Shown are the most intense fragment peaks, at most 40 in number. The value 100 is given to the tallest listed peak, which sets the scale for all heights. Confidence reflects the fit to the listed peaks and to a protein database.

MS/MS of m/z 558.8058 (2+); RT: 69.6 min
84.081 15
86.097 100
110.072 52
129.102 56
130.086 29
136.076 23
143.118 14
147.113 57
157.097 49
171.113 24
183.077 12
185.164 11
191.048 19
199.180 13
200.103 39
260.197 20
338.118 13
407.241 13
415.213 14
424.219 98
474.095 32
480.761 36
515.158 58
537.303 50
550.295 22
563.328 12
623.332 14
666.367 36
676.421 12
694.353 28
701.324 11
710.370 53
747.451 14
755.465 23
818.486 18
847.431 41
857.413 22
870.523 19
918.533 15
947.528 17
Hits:
1. (carb)-LLHSEAYLK (99%)
Modified residues: carbamylation on the N-terminus | Formula: C51H81N13O15 | Monoisotopic mass: 1115.5975 Da | Share of listed intensity explained: 61% | Bonds covered: 6 of 8 | Protein: Protein polybromo-1 (PBRM1, Q86U86) | Protein positions: 1604-1612 | Measured neutral mass: 1115.597 Da | Order not fixed by the main ion series: S4-A6
Explained peaks: immonium K-NH3 = 84.08 | immonium L/I = 86.10 | immonium H = 110.07 | a1 = 129.10 | y1-NH3 = 130.09 | immonium Y = 136.08 | y1 = 147.11 | b1 = 157.10 | y2 = 260.20 | b3 = 407.24 | y7-H2O++ = 415.21 | y7++ = 424.22 | y8++ = 480.76 | parent-NH3++ = 550.30 | b6 = 694.35 | y6 = 710.37 | y7 = 847.43 | b7 = 857.41

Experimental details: In terms of species, the sample is from Homo sapiens. The sample: strain: U2OS; treatment: untreated; time: 0 h; extract: His10-SUMO-2 conjugate purification (denaturing). Protease for the digest: trypsin. Fragmentation | HCD.